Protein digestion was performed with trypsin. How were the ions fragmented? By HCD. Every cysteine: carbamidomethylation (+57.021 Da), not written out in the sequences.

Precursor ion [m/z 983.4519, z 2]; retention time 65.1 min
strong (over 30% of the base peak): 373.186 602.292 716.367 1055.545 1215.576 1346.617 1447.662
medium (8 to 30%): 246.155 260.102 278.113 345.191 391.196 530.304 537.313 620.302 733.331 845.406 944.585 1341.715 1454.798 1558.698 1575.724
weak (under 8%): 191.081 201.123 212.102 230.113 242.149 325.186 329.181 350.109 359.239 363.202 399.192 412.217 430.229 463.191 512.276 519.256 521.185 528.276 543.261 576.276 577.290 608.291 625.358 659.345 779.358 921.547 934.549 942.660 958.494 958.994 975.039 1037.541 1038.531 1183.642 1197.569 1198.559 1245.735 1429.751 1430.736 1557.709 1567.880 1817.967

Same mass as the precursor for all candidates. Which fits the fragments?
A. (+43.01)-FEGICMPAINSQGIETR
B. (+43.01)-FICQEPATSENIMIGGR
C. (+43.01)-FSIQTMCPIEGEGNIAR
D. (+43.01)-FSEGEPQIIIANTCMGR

Answer: C
The matched b and y ions number 1 for A, 1 for B, 19 for C and 2 for D.

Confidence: 0.90
Fragment ions:
1055.55	y10
1215.58	y11
602.29	b5-H2O
1447.66	y13
373.19	b3-H2O
1346.62	y12
716.37	y7
391.20	b3
620.30	b5
278.11	b2
845.41	y8
1575.72	y14
530.30	y5
733.33	b6-H2O
260.10	b2-H2O
246.16	y2
1558.70	y14-NH3
230.11	int QT
329.18	int SIQ
191.08	b1
519.26	b4
779.36	y14-H2O^2
242.15	int IQ
363.20	a3
212.10	int QT-H2O
1198.56	y11-NH3
201.12	int SI
608.29	y11^2
659.35	y6
521.19	int QTMC
430.23	int SIQT
1557.71	y14-H2O
1037.54	y10-H2O
528.28	y10^2
1197.57	y11-H2O
359.24	y3
958.49	y9